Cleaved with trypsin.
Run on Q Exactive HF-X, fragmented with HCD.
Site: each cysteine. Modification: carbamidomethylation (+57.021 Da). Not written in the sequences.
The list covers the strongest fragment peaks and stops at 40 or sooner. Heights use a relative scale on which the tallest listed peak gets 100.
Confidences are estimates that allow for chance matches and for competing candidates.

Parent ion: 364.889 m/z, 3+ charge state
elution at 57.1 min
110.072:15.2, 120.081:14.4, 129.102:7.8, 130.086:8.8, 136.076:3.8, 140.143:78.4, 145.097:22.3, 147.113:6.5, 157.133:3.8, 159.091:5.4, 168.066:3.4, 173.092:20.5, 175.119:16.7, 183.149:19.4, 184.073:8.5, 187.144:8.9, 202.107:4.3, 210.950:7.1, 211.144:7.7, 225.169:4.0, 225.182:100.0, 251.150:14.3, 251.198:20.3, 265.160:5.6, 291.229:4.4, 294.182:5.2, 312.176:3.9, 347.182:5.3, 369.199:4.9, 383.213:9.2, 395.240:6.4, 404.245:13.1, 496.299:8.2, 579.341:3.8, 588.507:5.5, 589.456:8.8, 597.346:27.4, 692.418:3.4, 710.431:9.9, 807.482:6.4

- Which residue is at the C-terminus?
  That is arginine (R).

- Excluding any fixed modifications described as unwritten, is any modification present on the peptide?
  None.

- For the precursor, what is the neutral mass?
  Subtract 1.00728 from the m/z and multiply the result by 3: 1091.645 Da.

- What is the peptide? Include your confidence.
  TALPLTLAHR
Certainty: 0.99

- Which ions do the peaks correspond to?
  110.07: H immonium
145.10: a(2)
173.09: b(2)
175.12: y(1)
312.18: y(2)
383.21: y(3)
395.24: y(7)-H2O 2+
404.25: y(7) 2+
496.30: y(4)
597.35: y(5)
692.42: y(6)-H2O
807.48: y(7)

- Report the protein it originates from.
  Uncharacterized conserved protein (A0A0F7SK20), residues 737 to 746.